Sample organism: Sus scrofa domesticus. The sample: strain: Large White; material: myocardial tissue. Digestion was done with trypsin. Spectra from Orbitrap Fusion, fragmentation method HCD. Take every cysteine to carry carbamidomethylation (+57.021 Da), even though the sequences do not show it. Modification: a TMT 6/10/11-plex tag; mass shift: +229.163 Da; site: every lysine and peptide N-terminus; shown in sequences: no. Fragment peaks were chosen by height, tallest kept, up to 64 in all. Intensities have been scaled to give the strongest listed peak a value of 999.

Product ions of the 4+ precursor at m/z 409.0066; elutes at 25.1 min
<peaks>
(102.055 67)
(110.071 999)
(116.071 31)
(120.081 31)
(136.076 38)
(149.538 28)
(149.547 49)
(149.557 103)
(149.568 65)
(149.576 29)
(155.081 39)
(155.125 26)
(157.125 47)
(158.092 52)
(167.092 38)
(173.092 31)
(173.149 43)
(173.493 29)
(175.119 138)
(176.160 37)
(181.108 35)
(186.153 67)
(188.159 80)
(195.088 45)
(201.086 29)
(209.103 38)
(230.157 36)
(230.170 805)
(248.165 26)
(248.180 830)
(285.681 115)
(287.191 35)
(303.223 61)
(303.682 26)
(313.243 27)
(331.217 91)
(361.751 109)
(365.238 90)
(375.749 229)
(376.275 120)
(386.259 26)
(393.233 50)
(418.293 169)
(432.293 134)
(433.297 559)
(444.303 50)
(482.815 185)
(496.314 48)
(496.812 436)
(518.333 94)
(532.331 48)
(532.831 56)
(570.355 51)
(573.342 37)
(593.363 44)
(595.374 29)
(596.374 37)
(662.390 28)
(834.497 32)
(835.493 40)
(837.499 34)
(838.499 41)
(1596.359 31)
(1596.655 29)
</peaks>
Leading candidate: YKIEAHGK, probability 99%
Formula: C67[13C]12H128N15[15N]3O18
Error: +0.3 ppm
Cleavages seen: 7 of 7
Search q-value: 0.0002
Explained peaks: {"immonium E": 102.055, "immonium H": 110.071, "immonium Y": 136.076, "internal HG-CO": 167.092, "internal EA-CO": 173.092, "internal AH-CO": 181.108, "internal HG": 195.088, "internal EA": 201.086, "internal AH": 209.103, "intact tag": 230.170, "y3^2": 285.681, "a1": 365.238, "b2^2": 375.749, "y1": 376.275, "b1": 393.233, "b3^2": 432.293, "y2": 433.297, "b4^2": 496.812, "b5^2": 532.331, "b5^2+i": 532.831, "y3": 570.355}